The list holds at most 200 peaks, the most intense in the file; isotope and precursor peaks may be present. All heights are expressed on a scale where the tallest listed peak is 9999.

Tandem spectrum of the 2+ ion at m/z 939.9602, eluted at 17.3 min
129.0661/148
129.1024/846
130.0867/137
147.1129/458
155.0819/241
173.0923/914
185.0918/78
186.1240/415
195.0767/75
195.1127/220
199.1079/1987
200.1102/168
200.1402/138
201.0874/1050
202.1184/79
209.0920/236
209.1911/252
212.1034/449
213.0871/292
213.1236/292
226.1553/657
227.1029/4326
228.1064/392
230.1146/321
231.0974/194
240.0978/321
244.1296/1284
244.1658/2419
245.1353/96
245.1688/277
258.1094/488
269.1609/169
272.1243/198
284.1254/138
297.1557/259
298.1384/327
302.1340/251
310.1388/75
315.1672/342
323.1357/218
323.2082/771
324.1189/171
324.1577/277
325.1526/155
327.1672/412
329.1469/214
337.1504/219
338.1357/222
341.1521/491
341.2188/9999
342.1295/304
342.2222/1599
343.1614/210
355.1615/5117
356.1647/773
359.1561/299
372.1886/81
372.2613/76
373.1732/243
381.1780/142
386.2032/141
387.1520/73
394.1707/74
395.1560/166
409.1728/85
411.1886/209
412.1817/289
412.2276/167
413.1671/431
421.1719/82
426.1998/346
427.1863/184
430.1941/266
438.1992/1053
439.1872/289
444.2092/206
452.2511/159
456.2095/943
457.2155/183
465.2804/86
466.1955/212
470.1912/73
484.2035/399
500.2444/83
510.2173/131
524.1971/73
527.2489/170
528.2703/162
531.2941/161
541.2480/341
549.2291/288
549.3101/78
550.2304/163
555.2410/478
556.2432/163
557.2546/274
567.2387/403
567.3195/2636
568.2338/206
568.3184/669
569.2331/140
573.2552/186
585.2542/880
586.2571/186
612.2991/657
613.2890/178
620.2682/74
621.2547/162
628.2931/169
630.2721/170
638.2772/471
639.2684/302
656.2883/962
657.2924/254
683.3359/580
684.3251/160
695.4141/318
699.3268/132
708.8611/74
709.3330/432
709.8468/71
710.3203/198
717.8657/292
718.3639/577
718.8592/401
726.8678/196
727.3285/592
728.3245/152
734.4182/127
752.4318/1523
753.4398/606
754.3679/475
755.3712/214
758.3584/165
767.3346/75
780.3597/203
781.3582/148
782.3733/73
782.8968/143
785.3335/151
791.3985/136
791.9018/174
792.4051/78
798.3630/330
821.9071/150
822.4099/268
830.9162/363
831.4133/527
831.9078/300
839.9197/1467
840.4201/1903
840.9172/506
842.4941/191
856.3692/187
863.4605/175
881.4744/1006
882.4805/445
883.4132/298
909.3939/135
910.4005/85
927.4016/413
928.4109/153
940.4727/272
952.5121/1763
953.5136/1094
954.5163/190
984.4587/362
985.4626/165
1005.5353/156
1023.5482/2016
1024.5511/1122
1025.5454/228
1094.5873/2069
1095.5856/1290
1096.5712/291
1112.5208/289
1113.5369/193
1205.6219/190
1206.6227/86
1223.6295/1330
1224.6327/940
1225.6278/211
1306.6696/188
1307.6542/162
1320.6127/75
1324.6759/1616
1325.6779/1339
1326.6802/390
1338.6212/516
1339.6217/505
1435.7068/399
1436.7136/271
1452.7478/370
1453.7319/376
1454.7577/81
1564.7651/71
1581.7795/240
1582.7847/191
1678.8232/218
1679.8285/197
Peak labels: 129.10 is y1-18 | 130.09 is y1-17 | 147.11 is y1 | 173.09 is a2 | 186.12 is int GK | 195.11 is int PP | 199.11 is int EP-28 | 200.11 is int EP-28 isotope | 201.09 is b2 | 202.12 is int QT-28 | 209.09 is int EP-18 | 212.10 is int QT-18 | 213.09 is int TE-18 | 226.16 is y2-18 | 227.10 is int EP | 228.11 is int EP isotope | 230.11 is int QT | 231.10 is int TE | 240.10 is int EQ-18 | 244.17 is y2 | 245.17 is y2 isotope | 258.11 is int EQ | 272.12 is int EAA | 284.13 is int TEA-18 | 297.16 is int EGK-18 | 298.14 is b3 | 302.13 is int TEA | 315.17 is int EGK | 323.21 is y3-18 | 324.16 is int PEP | 329.15 is int AAEG | 337.15 is int PEQ-18 | 341.22 is y3 | 342.22 is y3 isotope | 343.16 is int EAAA | 355.16 is int PEQ | 356.16 is int PEQ isotope | 359.16 is int EQT | 373.17 is int TEAA | 386.20 is int AEGK | 409.17 is b4-18 | 427.19 is b4 | 430.19 is int QTEA | 452.25 is y4-18 | 456.21 is int PEQT | 457.22 is int PEQT isotope | 484.20 is int EPEQ | 527.25 is a5 | 555.24 is b5 | 556.24 is b5 isotope | 567.32 is y5 | 568.32 is y5 isotope | 585.25 is int PEQTE | 586.26 is int PEQTE isotope | 628.29 is a6 | 638.28 is b6-18 | 639.27 is b6-17 | 656.29 is b6 | 657.29 is b6 isotope | 695.41 is y6 | 717.87 is y14-18^2+ | 718.36 is y14-17^2+ | 718.86 is y14-17^2+ isotope | 726.87 is y14^2+ | 734.42 is y7-18 | 752.43 is y7 | 753.44 is y7 isotope | 785.33 is b7 | 791.40 is y15^2+ | 791.90 is y15^2+ isotope | 792.41 is y15^2+ 2nd isotope | 830.92 is y16-18^2+ | 831.41 is y16-17^2+ | 831.91 is y16-17^2+ isotope | 839.92 is y16^2+ | 840.42 is y16^2+ isotope | 840.92 is y16^2+ 2nd isotope | 856.37 is b8 | 863.46 is y8-18 | 881.47 is y8 | 882.48 is y8 isotope | 909.39 is b9-18 | 910.40 is b9-18 isotope | 927.40 is b9 | 928.41 is b9 isotope | 952.51 is y9 | 953.51 is y9 isotope | 954.52 is y9 2nd isotope | 1005.54 is y10-18 | 1023.55 is y10 | 1024.55 is y10 isotope | 1025.55 is y10 2nd isotope | 1094.59 is y11 | 1095.59 is y11 isotope | 1205.62 is y12-18 | 1206.62 is y12-18 isotope | 1223.63 is y12 | 1224.63 is y12 isotope | 1225.63 is y12 2nd isotope | 1306.67 is y13-18 | 1307.65 is y13-17 | 1324.68 is y13 | 1325.68 is y13 isotope | 1326.68 is y13 2nd isotope | 1435.71 is y14-17 | 1436.71 is y14-17 isotope | 1452.75 is y14 | 1564.77 is y15-17 | 1581.78 is y15 | 1582.78 is y15 isotope | 1678.82 is y16 | 1679.83 is y16 isotope
Sequence: AEPEQTEAAAEGKPEPPK, 99%
Modified residues: none
Chemical formula: C80H127N21O31
Calculated monoisotopic mass: 1877.9007 Da
Share of listed intensity explained: 79%
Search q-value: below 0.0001
Protein: Brain abundant membrane attached signal protein 1 (BASP1, A0ABI7YMM6)
Organism: Felis catus
Precursor neutral mass: 1877.906 Da

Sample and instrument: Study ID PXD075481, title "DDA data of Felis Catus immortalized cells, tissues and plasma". Sample organism: Felis catus. The sample: material: brain tissue; health: healthy. Digestion enzyme: trypsin. Precursors were fragmented using HCD; instrument: Q Exactive HF.